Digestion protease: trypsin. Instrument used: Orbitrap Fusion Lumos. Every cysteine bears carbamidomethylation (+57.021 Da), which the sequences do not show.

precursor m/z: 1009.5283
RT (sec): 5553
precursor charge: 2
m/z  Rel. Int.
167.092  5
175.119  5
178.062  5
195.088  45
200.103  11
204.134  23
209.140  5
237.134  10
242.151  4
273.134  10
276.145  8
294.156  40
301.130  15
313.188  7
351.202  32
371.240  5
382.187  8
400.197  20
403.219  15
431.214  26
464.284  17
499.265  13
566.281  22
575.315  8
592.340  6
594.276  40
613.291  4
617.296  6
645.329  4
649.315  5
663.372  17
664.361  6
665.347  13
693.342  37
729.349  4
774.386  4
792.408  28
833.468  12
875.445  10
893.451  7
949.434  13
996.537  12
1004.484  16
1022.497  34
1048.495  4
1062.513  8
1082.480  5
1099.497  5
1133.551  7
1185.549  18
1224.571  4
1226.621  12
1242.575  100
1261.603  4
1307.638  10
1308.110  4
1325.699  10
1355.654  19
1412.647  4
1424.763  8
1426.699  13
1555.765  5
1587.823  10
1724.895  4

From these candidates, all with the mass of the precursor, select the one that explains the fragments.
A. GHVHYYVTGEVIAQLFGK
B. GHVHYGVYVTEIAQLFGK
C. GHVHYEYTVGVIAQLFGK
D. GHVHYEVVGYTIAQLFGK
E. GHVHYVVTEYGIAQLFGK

The answer is GHVHYVVTEYGIAQLFGK, option E. Matches among the b and y ions: 15 for A, 15 for B, 15 for C, 15 for D and 23 for E.

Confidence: almost certain
Assignments: 1242.575 = b(11)+, 195.088 = b(2)+, 294.156 = b(3)+, 594.276 = b(5)+, 693.342 = b(6)+, 1022.497 = b(9)+, 351.202 = y(3)+, 792.408 = b(7)+, 431.214 = b(4)+, 204.134 = y(2)+, 566.281 = a(5)+, 400.197 = internal-VHY, 1355.654 = b(12)+, 1185.549 = b(10)+, 464.284 = y(4)+, 663.372 = y(6)+, 1004.484 = b(9)-H2O+, 403.219 = a(4)+, 499.265 = internal-VHYV, 1426.699 = b(13)+, 665.347 = a(6)+, 1226.621 = y(11)+, 833.468 = y(8)+, 996.537 = y(9)+, 200.103 = internal-AQ, 875.445 = b(8)-H2O+, 237.134 = internal-HV, 1325.699 = y(12)+, 1587.823 = y(14)+, 575.315 = y(5)-NH3+, 1424.763 = y(13)+, 276.145 = b(3)-H2O+, 893.451 = b(8)+, 592.340 = y(5)+, 209.140 = internal-HV-CO, 167.092 = a(2)+, 1224.571 = b(11)-H2O+, 774.386 = b(7)-H2O+, 1724.895 = y(15)+